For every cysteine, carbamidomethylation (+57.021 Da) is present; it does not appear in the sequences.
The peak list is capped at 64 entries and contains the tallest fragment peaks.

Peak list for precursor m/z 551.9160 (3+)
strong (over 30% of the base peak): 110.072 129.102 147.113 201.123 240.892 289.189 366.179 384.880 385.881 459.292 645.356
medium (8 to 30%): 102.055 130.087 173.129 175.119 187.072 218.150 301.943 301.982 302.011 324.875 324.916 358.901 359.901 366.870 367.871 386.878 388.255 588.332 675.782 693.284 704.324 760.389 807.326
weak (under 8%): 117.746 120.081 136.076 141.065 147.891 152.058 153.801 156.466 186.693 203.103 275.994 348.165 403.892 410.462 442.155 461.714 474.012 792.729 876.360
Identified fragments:
  102.055 imm. E
  110.072 imm. H
  129.102 y1-H2O
  130.087 y1-NH3
  147.113 y1
  187.072 int(GE)
  201.123 a2
  218.150 y2
  289.189 y3
  348.165 b3-H2O
  366.179 b3
  388.255 y4
  442.155 int(PDDN)
  459.292 y5
  588.332 y6
  645.356 y7
  693.284 b6
  760.389 y8
  807.326 b7
Peptide: DLHPDDNSDGEAVAAK (high, 99%)
Mods: none; Molecular formula: C67H104N20O29; Error: -1.0 ppm; Intensity explained: 50%; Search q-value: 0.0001; Source protein: (thale cress) hypothetical protein (AXX17_At5g20750, A0A178UH39); Protein positions: 148-163; Precursor neutral mass: 1652.726 Da; Order not fixed by the main ion series: D1-H3, P4-D6

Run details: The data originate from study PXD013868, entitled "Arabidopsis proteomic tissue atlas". The specimen is from Arabidopsis thaliana. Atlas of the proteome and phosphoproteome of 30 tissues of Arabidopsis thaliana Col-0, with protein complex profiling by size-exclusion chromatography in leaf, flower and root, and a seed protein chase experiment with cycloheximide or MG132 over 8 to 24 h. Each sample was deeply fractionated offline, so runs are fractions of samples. Sample details: strain: Columbia-0; genotype: wild type. The protease here was trypsin. Which instrument and fragmentation? Q Exactive HF and HCD.